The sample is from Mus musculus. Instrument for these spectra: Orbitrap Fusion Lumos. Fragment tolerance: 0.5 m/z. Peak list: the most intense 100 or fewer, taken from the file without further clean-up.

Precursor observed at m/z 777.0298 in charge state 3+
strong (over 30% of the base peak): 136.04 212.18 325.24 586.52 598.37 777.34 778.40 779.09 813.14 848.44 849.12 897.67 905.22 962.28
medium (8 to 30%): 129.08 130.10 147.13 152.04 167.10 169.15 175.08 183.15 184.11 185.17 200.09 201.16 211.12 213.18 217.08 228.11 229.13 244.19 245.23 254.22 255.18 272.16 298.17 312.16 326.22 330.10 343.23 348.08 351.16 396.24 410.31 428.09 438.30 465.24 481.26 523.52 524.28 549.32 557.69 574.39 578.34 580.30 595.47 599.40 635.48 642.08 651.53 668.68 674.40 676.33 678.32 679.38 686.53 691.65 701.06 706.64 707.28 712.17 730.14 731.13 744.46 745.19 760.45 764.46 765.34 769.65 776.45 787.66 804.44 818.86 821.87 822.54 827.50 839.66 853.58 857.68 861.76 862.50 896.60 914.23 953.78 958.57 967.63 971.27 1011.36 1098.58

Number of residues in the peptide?
22 residues long.

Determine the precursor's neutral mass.
Evaluating 3 × (m/z − 1.00728) gives 2328.068 Da.

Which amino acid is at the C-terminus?
Arginine, R.

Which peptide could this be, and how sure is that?
LPNLAS[Phospho]PSAEGPPRPS[Phospho]PGTAPR
P(correct): 90%
Alternative assignments: LPNLAS[Phospho]PSAEGPPRPSPGT[Phospho]APR [5%]

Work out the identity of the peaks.
y(1): 175.08
a(2): 183.15
b(2): 211.12
y(2)-18: 254.22
y(2): 272.16
b(3): 325.24
y(3): 343.23
b(4): 438.30
b(6)-98: 578.34
y(12)-98^2+: 586.52
y(6): 598.37
y(6) 13C: 599.40
y(12)^2+: 635.48
b(6): 676.33
p-98^3+: 744.46
y(8)-98: 764.46
y(15)^2+: 779.09
y(16)^2+: 827.50
y(8): 862.50
y(18)-98^2+: 897.67

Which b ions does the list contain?
b2, b3, b4 and b6.

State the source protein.
Target of Myb1 membrane trafficking protein (Tom1, O88746), residues 457 to 478.

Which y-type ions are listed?
y1, y2, y3, y6, y8, y12, y15 and y16.